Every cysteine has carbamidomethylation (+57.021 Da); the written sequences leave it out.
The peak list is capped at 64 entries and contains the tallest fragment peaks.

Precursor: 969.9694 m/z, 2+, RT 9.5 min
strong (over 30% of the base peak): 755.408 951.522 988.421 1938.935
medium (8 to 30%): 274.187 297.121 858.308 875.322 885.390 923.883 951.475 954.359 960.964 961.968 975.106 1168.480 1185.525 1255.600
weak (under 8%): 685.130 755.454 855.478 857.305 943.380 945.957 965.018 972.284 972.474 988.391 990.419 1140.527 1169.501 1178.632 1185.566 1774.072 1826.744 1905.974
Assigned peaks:
- y2+ +VR, 274.187
- y7+, 755.408
- y9+ +PV, 951.522
- y11+ +NI, 1178.632
- b8+, 875.322
- b9+ +I, 988.421
- b8-H2O+, 857.305
- b8-NH3+, 858.308
- p-H2O++, 960.964
- p+, 1938.935
Ranking:
* QATQGDCNIPVPPATDVR (prob. 0.90)
Mods: only the fixed ones; Theoretical neutral mass: 1937.9265 Da; Error: -1.2 ppm; Intensity explained: 64%; Bonds covered: 5 of 17; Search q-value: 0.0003; Source protein: Diazepam-binding inhibitor-like 5 (Dbil5, O09035); Position in protein: 34-51; Protein's organism: Mus musculus; Precursor neutral mass: 1937.924 Da; Order not shown by the fragments: Q1-C7, P10-V11, P12-D16, V17-R18

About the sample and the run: The specimen is from Mus musculus. Experimental condition: method: nanoLC-MS/MS, timsTOF Pro. The peptides come from proteins digested with trypsin.